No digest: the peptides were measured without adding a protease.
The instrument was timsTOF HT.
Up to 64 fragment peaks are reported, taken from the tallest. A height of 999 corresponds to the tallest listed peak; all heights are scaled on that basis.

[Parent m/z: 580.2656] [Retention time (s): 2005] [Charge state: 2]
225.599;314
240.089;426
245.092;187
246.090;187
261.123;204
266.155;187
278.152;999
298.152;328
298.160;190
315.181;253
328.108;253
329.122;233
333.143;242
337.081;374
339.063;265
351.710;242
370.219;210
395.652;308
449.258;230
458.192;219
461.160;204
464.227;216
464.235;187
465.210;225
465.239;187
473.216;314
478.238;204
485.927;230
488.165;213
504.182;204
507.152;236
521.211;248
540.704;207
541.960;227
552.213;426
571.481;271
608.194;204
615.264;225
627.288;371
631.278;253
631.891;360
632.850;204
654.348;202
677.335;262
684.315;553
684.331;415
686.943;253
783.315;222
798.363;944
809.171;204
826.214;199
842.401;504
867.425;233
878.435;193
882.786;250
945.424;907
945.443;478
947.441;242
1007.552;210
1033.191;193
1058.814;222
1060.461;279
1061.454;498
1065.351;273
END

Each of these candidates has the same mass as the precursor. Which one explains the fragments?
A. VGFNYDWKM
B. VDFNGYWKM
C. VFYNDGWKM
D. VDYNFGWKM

VDFNGYWKM, candidate B. The number of matched b and y ions is 3 for A, 8 for B, 3 for C and 5 for D.

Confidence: confident, 99%
Peak labels:
261.123  y2-NH3
278.152  y2
464.235  y3
473.216  y7++
521.211  internal NGYW
627.288  y4
684.315  y5
798.363  y6
945.424  y7
1060.461  y8